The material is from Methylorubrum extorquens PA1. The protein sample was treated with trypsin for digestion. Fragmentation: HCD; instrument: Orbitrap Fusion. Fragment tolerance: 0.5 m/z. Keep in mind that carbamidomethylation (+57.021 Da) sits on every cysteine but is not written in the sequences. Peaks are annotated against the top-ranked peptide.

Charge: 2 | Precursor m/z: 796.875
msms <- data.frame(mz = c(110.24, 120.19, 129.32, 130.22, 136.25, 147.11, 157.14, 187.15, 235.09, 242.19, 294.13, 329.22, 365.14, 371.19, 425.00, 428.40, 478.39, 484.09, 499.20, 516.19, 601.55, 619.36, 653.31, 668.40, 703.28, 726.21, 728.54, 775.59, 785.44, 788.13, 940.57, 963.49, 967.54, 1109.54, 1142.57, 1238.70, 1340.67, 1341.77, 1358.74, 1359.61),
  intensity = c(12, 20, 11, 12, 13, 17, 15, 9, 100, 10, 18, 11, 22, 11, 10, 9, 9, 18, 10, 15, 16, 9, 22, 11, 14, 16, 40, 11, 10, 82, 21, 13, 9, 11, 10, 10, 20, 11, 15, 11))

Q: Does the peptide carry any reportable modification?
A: No modification to report.

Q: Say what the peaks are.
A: 235.09: b(2) | 788.13: parent-H2O^2+ | 728.54: y(13)^2+ | 653.31: b(6) | 365.14: y(3) | 940.57: y(8) | 120.19: immonium F | 1340.67: y(12)-H2O | 294.13: y(2) | 147.11: y(1) | 1358.74: y(12) | 130.22: y(1)-NH3 | 1341.77: y(12)-H2O 13C | 1359.61: y(12) 13C | 1142.57: y(10) | 478.39: y(4)

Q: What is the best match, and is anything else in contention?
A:
* HPTDSDPFSMLAFK [99%]

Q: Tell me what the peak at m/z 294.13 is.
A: m/z 294.13, ion y(2), the last 2 residues (FK), charge 1+.

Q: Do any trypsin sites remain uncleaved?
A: There are none.

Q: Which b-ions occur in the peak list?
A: b2 and b6.